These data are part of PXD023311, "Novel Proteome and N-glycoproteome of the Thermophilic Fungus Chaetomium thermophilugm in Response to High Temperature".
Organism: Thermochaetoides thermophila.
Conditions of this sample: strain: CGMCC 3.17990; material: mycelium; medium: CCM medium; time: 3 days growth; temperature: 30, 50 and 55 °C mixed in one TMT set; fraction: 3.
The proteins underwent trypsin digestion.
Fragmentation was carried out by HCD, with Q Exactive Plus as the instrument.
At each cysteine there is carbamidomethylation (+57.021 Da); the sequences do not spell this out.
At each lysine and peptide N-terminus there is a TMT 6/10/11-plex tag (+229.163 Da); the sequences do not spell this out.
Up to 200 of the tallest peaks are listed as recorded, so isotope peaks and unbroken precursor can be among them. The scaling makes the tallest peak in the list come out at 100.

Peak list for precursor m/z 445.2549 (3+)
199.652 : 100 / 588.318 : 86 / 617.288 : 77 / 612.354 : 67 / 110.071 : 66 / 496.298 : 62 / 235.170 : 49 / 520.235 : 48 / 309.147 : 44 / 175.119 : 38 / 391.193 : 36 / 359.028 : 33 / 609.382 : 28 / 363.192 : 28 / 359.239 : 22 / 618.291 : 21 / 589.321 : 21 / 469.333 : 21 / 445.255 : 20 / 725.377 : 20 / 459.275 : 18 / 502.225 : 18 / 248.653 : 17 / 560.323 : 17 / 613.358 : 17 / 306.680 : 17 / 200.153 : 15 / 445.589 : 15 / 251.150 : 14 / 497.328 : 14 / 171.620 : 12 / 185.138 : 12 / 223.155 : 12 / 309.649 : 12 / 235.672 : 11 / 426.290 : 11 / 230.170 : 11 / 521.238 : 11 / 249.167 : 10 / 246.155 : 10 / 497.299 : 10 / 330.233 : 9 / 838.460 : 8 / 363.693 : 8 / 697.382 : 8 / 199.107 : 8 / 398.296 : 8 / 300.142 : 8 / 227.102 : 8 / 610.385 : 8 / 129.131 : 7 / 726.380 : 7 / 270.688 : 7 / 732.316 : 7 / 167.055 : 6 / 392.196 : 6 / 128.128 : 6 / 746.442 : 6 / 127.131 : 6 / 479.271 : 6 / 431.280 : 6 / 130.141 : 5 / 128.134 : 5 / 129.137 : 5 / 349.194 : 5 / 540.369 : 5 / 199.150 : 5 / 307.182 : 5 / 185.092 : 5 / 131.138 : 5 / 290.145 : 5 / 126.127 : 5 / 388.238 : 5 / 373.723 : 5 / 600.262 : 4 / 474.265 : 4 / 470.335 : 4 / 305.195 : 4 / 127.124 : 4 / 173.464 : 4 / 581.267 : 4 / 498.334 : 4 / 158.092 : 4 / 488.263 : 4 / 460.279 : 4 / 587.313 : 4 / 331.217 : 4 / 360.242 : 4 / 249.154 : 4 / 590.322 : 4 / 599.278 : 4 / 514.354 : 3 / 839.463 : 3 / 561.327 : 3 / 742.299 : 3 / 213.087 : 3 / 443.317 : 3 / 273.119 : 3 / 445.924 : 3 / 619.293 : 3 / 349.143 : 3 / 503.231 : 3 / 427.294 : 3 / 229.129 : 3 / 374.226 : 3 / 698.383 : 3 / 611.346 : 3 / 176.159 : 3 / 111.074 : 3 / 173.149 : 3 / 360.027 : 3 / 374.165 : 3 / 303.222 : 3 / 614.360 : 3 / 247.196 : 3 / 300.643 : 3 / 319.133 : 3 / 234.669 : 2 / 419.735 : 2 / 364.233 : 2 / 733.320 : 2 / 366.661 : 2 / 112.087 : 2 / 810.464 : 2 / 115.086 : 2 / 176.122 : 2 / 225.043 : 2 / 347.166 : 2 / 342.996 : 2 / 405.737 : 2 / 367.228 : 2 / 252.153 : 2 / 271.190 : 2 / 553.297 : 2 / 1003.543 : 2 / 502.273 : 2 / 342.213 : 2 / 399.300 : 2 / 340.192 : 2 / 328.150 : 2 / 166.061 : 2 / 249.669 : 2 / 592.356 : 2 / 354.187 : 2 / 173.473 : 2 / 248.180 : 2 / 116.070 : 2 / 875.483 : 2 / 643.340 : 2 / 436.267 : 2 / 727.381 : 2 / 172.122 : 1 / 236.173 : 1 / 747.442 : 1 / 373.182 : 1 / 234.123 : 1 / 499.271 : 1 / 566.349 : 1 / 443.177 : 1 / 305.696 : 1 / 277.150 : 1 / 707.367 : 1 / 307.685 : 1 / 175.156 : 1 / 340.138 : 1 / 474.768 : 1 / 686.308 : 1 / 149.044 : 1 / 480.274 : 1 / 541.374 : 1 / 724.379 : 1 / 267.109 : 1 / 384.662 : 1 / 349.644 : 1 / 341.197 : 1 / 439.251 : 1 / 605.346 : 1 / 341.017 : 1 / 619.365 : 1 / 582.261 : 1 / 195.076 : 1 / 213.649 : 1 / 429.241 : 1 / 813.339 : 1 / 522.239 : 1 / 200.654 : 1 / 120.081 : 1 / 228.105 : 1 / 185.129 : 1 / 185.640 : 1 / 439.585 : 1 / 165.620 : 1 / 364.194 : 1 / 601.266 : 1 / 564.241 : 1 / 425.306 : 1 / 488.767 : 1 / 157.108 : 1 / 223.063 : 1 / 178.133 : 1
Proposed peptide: TGAEHLHIAR
Confidence: 0.99
Molecular formula: C55[13C]4H97N18[15N]O16
Calculated mass: 1332.7465 Da
Precursor mass error: -2.7 ppm
Matched intensity: 42%
Backbone bonds with an ion: 9 of 9
Species: Chaetomium thermophilum
Observed mass: 1332.743 Da
Residues the ladder does not order: none
What each peak is: y1 at 175.119; y2 at 246.155; y3 at 359.239; y4 at 496.298; y4 2+ at 248.653; y5 at 609.382; y5 2+ at 305.195; y6 at 746.442; y6 2+ at 373.723; y7 at 875.483; y9 at 1003.543; y9 2+ at 502.273; b1 at 331.217; b2 at 388.238; b3 at 459.275; b4 at 588.318; b5 at 725.377; b5 2+ at 363.192; b6 at 838.460; b6 2+ at 419.735; b7 2+ at 488.263; y1-H2O at 157.108; y1-NH3 at 158.092; y2-NH3 at 229.129; y3-NH3 at 342.213; y4-NH3 at 479.271; y5-NH3 at 592.356; y7-H2O 2+ at 429.241; b5-H2O at 707.367; b5-H2O 2+ at 354.187; a1 at 303.222; a3 at 431.280; a4 at 560.323; a5 at 697.382; a6 at 810.464; p-H2O 3+ at 439.251; p 3+ at 445.255; internal LHI at 364.233; imm H at 110.071; imm R-NH3 at 112.087; intact tag at 230.170; reporter ion at 126.127; reporter ion at 127.124; reporter ion at 127.131; reporter ion at 128.128; reporter ion at 128.134; reporter ion at 129.131; reporter ion at 129.137; reporter ion at 130.141; reporter ion at 131.138; imm H isotope at 111.074; y1 isotope at 176.122; y4 2+ isotope at 249.154; y5 2+ isotope at 305.696; y3 isotope at 360.242; b5 2+ isotope at 363.693; b5 2+ 2nd isotope at 364.194; y6 2+ isotope at 374.226; p-H2O 3+ isotope at 439.585; p 3+ isotope at 445.589; p 3+ 2nd isotope at 445.924; b3 isotope at 460.279; y4-NH3 isotope at 480.274; b7 2+ isotope at 488.767; y4 isotope at 497.299; a4 isotope at 561.327; b4 isotope at 589.321; b4 2nd isotope at 590.322; y5 isotope at 610.385; a5 isotope at 698.383; b5 isotope at 726.380; b5 2nd isotope at 727.381; y6 isotope at 747.442; b6 isotope at 839.463